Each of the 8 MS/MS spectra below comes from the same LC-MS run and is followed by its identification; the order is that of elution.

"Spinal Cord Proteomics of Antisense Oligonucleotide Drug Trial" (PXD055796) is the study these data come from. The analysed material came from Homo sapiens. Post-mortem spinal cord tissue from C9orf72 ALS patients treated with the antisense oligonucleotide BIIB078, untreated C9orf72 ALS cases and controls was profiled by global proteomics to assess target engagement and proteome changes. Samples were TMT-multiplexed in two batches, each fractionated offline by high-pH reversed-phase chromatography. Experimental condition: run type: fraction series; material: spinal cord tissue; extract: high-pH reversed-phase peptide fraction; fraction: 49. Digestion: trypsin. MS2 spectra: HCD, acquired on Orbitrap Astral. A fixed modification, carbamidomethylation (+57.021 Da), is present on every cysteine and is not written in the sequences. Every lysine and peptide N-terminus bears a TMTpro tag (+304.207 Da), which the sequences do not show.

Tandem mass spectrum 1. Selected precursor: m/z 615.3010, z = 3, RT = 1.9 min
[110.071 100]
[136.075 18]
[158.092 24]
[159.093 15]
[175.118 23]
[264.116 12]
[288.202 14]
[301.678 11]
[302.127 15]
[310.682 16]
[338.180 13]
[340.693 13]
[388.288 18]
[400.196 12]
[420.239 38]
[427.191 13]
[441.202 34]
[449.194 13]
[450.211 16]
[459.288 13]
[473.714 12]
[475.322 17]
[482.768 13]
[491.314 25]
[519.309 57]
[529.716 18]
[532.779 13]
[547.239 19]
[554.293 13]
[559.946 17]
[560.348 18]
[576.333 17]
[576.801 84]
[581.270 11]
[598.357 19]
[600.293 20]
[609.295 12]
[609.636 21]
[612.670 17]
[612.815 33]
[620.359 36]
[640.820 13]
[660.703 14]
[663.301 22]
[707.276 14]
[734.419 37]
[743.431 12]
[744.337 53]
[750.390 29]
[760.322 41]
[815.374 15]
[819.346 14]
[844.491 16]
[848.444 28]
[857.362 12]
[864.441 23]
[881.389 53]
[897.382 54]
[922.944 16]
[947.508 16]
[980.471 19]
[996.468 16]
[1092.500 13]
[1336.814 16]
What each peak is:
175.118	y1
288.202	y2
663.301	y11++
420.239	b1
519.309	b2
620.359	b3
158.092	y1-NH3
1092.500	y9-NH3
491.314	a2
609.295	parent-H2O+++
609.636	parent-NH3+++
Possible peptides:
- DVTDDESFVDELR | 90%
Modified residues: only the fixed ones | Cleavages seen: 5 of 12 | Protein: Sorting nexin-14 (SNX14, Q9Y5W7) | Protein's organism: Homo sapiens

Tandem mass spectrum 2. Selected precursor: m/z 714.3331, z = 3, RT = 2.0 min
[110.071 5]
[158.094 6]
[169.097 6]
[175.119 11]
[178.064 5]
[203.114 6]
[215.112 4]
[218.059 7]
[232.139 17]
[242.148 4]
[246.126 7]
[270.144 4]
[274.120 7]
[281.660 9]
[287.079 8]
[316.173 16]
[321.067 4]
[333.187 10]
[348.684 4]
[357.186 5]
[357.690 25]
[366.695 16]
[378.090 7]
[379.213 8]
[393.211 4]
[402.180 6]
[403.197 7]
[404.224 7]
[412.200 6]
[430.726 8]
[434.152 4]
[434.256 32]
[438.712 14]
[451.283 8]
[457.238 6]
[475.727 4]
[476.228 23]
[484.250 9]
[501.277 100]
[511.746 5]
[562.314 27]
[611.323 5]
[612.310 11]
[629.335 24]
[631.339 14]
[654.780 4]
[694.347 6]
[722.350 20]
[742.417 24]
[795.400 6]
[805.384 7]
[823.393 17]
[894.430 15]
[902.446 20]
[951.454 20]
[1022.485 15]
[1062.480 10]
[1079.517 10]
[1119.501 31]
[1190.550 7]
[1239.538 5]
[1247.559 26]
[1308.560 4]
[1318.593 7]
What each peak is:
175.119	y1
232.139	y2
333.187	y3
404.224	y4
501.277	y5
629.335	y6
742.417	y7
902.446	y8
1062.480	y9
1119.501	y10
1247.559	y12
1318.593	y13
434.256	b1
562.314	b2
722.350	b3
823.393	b4
894.430	b5
951.454	b6
1022.485	b7
1079.517	b8
1239.538	b9
158.094	y1-NH3
215.112	y2-NH3
484.250	y5-NH3
611.323	y6-H2O
612.310	y6-NH3
805.384	b4-H2O
694.347	a3
795.400	a4
169.097	int PA
218.059	int GC
242.148	int LQ
246.126	int CL-CO
270.144	int PAT
274.120	int CL
321.067	int CC
378.090	int GCC
402.180	int CLQ
434.152	int CCL
Possible peptides:
- EQCTAGAGCCLQPATGR | 99%
Modified residues: only the fixed ones | Cleavages seen: 16 of 16 | Protein: Tenascin (TNC, P24821) | Protein's organism: Homo sapiens

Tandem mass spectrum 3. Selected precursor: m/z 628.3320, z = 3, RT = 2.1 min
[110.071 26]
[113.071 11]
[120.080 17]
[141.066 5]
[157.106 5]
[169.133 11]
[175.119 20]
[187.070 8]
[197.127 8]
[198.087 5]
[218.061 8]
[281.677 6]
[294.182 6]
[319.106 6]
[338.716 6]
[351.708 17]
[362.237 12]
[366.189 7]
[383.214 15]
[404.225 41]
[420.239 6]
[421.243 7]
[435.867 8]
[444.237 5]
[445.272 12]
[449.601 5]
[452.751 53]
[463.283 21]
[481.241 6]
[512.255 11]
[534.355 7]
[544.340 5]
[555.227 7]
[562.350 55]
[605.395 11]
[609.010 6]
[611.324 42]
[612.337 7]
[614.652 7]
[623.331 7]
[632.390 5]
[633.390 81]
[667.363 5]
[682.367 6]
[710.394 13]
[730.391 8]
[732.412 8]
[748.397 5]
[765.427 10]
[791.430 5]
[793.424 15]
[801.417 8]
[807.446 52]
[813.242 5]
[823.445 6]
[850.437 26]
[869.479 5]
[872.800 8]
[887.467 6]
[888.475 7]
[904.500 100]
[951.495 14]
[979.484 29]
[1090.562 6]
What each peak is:
175.119	y1
383.214	y3
512.255	y4
611.324	y5
710.394	y6
807.446	y7
404.225	y7++
904.500	y8
452.751	y8++
1090.562	y10
362.237	b1
463.283	b2
562.350	b3
633.390	b4
793.424	b5
850.437	b6
979.484	b7
366.189	y3-NH3
887.467	y8-NH3
444.237	y8-NH3++
445.272	b2-H2O
544.340	b3-H2O
534.355	a3
605.395	a4
765.427	a5
169.133	int PV-CO
187.070	int GE
197.127	int PV
218.061	int CG
294.182	int PPV
110.071	Imm-H
888.475	y8-NH3 iso1
Possible peptides:
- GTVACGEPPVVEHAR | 99%
Modified residues: only the fixed ones | Cleavages seen: 13 of 14 | Protein: Aggrecan core protein (ACAN, P16112) | Protein's organism: Homo sapiens

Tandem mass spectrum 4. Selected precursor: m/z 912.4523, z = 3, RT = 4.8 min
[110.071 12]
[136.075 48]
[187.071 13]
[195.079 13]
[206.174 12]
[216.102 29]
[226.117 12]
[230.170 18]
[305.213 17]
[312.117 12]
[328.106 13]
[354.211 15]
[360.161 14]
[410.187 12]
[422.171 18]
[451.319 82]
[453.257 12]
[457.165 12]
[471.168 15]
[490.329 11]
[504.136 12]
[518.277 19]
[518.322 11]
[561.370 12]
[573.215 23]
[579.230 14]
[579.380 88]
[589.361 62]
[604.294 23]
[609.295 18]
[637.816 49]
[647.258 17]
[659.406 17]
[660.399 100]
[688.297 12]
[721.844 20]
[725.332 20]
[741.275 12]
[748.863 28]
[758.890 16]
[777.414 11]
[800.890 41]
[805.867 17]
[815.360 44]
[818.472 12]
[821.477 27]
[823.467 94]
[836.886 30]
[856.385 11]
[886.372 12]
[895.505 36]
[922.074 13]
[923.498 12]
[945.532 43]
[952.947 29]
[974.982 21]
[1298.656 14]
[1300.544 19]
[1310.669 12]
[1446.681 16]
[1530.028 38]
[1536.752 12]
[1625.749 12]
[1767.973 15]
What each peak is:
451.319	y1
579.380	y2
895.505	y5
518.322	b2
589.361	b3
660.399	b4
823.467	b5
1310.669	b9
1625.749	b12
1536.752	y11-H2O
490.329	a2
561.370	a3
136.075	Imm-Y
305.213	tag ion
Possible peptides:
- NVAAYTEQEEADSQGCVQK | 99%
Modified residues: only the fixed ones | Cleavages seen: 9 of 18 | Protein: Golgin subfamily A member 4 (GOLGA4, Q13439) | Protein's organism: Homo sapiens

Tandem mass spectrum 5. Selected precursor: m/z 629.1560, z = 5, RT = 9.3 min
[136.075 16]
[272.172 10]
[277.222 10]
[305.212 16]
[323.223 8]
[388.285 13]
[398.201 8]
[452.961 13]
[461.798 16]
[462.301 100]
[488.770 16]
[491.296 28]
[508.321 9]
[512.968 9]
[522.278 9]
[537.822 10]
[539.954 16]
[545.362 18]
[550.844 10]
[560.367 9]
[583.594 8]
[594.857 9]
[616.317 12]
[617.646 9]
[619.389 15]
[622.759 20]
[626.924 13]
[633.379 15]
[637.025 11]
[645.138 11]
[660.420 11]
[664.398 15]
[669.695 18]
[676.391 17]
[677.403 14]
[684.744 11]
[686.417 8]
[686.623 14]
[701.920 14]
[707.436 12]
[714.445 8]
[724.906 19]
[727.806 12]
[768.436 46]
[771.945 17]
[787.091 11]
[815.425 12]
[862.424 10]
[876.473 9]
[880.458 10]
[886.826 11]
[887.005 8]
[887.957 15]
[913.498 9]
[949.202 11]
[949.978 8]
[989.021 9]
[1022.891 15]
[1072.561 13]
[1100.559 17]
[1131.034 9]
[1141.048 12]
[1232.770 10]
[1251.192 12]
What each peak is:
272.172	y2
594.857	y7++
676.391	y8++
768.436	y10++
491.296	b1
462.301	b2++
550.844	b4-NH3++
136.075	Imm-Y
305.212	tag ion
Possible peptides:
- WKPPM(+15.99)IDNPSYQGIWKPR | 90%
Modified residues: oxidation on M5 | Cleavages seen: 6 of 17 | Protein: Calnexin (CANX, P27824) | Protein's organism: Homo sapiens

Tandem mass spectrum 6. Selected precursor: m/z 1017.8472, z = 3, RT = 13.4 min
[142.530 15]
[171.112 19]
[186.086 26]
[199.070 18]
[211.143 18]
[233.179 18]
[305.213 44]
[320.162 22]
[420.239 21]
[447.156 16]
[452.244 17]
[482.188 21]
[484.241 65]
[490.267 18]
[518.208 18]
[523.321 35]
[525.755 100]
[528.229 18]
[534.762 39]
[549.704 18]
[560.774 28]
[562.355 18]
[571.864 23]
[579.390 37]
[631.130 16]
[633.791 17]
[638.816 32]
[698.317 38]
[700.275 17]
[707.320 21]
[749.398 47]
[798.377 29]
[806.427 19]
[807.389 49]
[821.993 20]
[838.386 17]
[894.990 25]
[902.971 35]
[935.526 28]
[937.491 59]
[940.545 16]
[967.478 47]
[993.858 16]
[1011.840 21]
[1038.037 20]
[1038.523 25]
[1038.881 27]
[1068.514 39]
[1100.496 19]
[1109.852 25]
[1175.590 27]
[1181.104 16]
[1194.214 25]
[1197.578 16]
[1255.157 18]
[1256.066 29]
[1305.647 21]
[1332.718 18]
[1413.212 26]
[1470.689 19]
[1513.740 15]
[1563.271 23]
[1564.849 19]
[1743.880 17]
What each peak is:
937.491	y5
420.239	b1
749.398	b4
967.478	b6
1068.514	b7
1197.578	b8
562.355	y2-NH3
1011.840	parent-H2O+++
305.213	tag ion
Possible peptides:
- DDTIM(+15.99)ATESEVTAFAVLDQDQK | 90%
Modified residues: oxidation on M5 | Cleavages seen: 6 of 21 | Protein: Adenosine kinase (ADK, P55263) | Protein's organism: Homo sapiens

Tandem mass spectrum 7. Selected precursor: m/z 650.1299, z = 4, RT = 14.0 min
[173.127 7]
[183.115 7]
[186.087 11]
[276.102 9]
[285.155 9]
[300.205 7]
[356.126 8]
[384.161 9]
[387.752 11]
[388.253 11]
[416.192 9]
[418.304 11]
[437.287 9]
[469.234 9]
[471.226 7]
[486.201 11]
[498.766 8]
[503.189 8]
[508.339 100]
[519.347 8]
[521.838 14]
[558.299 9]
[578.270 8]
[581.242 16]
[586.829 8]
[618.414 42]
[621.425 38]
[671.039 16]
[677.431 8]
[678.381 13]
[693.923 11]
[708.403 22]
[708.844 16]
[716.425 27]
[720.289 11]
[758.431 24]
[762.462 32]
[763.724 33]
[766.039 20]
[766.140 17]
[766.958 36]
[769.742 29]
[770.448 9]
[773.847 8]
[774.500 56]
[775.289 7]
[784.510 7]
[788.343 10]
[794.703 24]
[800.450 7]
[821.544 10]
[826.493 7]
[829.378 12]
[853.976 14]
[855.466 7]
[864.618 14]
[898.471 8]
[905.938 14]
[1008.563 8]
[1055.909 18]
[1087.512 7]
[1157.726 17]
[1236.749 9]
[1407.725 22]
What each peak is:
508.339	y2
621.425	y3
821.544	y5
1236.749	y9
418.304	b1
519.347	b2
618.414	b3
774.500	b5
1157.726	b9
853.976	y14-H2O++
276.102	int GM(+15.99)A
285.155	int VGQ
Possible peptides:
- ITVVGVGQVGM(+15.99)ACAISILGK | 90%
Modified residues: oxidation on M11 | Cleavages seen: 9 of 19 | Protein: L-lactate dehydrogenase B chain (LDHB, P07195) | Protein's organism: Homo sapiens

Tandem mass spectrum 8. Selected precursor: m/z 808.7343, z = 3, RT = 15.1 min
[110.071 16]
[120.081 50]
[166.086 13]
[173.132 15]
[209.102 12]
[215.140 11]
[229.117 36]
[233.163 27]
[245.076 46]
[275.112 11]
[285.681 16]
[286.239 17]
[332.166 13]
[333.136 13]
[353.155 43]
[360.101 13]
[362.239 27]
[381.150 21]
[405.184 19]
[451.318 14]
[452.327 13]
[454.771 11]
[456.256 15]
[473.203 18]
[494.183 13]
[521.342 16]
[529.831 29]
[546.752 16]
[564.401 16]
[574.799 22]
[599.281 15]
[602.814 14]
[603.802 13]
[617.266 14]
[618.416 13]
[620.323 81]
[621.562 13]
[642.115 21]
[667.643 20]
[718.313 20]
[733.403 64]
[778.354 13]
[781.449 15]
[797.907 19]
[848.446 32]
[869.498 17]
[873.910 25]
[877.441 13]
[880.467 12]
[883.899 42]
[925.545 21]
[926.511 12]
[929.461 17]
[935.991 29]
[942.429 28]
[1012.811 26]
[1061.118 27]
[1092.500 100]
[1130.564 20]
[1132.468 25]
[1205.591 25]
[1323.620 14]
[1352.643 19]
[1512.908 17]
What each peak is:
166.086	y1
617.266	y6
718.313	y7
362.239	b1
620.323	b3
733.403	b4
848.446	b5
1092.500	b7
1205.591	b8
1352.643	b9
942.429	y9-NH3
353.155	int TGGH
360.101	int DED
381.150	int GGHE
110.071	Imm-H
120.081	Imm-F
Possible peptides:
- GEELDEDLFLQLTGGHEAF | 99%
Modified residues: only the fixed ones | Cleavages seen: 10 of 18 | Protein: Fermitin family homolog 3 (FERMT3, Q86UX7) | Protein's organism: Homo sapiens